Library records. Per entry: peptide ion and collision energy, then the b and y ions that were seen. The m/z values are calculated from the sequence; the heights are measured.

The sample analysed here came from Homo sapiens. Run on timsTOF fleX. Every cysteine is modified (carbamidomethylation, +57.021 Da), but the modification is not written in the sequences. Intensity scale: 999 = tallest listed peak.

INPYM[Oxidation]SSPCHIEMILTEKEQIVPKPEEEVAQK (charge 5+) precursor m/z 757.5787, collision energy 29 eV
228.134(557) b2
445.277(519) y4
465.232(663) y8²⁺
577.806(682) y10²⁺
602.250(807) b10²⁺
635.286(509) b5
683.882(432) y12²⁺
703.362(403) y6
722.318(355) b6
723.313(663) b12²⁺
747.912(672) y13²⁺
788.833(423) b13²⁺
832.405(403) y7
929.457(442) y8
991.526(538) y17²⁺
1057.552(519) y9
1154.605(528) y10
1234.651(999) y21²⁺
1253.674(519) y11
1576.659(86) b13

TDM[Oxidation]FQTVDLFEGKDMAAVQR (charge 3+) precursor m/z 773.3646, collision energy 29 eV
364.117(395) b3
488.256(597) y9²⁺
552.777(474) y10²⁺
639.244(431) b5
675.361(251) y6
682.853(661) y12²⁺
740.292(158) b6
740.367(647) y13²⁺
789.901(410) y14²⁺
790.388(683) y7
840.425(388) y15²⁺
904.454(776) y16²⁺
977.988(999) y17²⁺
1051.506(431) y18²⁺
1643.726(388) b14

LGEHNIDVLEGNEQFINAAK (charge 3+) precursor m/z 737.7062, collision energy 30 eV
258.661(999) y5²⁺
289.187(541) y3
300.155(394) b3
439.722(687) b8²⁺
496.264(669) b9²⁺
516.314(706) y5
551.257(586) b5
610.799(990) y11²⁺
663.382(467) y6
664.341(578) b6
667.341(522) y12²⁺
710.839(458) b13²⁺
779.368(532) b7
791.441(412) y7
848.402(394) b15²⁺
878.437(312) b8
920.484(541) y8
991.521(449) b9
1034.526(504) y9
1120.563(165) b10
1291.628(202) b12